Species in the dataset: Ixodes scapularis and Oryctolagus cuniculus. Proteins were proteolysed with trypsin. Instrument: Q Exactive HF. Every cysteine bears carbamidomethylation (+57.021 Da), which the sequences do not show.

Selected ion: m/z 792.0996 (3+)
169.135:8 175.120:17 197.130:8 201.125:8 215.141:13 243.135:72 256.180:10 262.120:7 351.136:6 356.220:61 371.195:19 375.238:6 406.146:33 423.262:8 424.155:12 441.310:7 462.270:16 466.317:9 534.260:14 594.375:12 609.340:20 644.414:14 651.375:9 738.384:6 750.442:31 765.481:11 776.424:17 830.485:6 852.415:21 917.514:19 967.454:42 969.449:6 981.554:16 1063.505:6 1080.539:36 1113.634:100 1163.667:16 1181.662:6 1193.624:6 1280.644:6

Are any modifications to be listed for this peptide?
Yes. Modification list: carbamylation on K6.

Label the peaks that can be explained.
175.120: y1 +R
375.238: y3 +SI
462.270: y4 +S
609.340: y5 +F
738.384: y6 +E
967.454: y8 +DN
1080.539: y9 +L
1193.624: y10 +I
256.180: b2 +RV
466.317: b4 +PI
594.375: b5 +Q
765.481: b6 +K(+43.01)
981.554: b8 +SE
1181.662: b10 +LS
1063.505: y9-NH3
1163.667: b10-H2O

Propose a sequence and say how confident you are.
  RVPIQK(+43.01)SELSILDNEFSSIR (0.90)

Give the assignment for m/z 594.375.
The peak at m/z 594.375 comes from b5, that is, the first 5 residues (RVPIQ), charge 1+.

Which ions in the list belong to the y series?
y1, y3, y4, y5, y6, y8, y9 and y10.